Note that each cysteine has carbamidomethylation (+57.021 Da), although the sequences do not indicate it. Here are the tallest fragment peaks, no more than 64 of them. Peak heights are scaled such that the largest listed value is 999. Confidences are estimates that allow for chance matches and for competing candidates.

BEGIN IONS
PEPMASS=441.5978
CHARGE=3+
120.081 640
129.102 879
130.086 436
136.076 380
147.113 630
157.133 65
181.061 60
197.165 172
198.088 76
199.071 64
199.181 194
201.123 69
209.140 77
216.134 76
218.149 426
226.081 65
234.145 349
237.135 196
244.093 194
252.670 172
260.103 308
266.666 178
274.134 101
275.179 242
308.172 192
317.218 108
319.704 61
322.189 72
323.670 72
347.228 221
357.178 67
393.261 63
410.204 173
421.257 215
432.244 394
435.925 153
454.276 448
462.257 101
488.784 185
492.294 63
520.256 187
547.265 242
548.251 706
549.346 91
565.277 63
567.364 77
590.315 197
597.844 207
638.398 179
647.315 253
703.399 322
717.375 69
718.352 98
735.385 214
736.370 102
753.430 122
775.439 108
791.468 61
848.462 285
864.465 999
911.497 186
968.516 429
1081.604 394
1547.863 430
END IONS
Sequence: KLLGHALQDLSK
Assignment confidence: confident, 99%
Other possibilities: none close
PTMs: none
Formula: C59H103N17O17
Calculated monoisotopic mass: 1321.7718 Da
Precursor mass error: -0.2 ppm
Source protein: Renin receptor (LOC113496332, A0A7E5VSQ5)
Ions assigned: 147.11: y1, 234.15: y2, 347.23: y3, 462.26: y4, 590.32: y5, 703.40: y6, 911.50: y8, 968.52: y9, 1081.60: y10, 597.84: y11++, 549.35: b5, 275.18: b5++, 488.78: b9++, 129.10: y1-H2O, 130.09: y1-NH3, 216.13: y2-H2O, 266.67: b5-NH3++, 435.93: precursor-NH3+++, 308.17: int LGH, 322.19: int HAL, 357.18: int LQD, 421.26: int LLGH

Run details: The study's record names Spodoptera frugiperda and Trichoplusia ni. Sample details: strain: High Five; material: cells; extract: tryptic peptides, high pH reversed-phase prefractionated; method: MaxQuant Andromeda peak list, HCD FTMS. Digest: trypsin. Processing: isotope clusters collapsed and converted to charge 1; other peaks left as measured.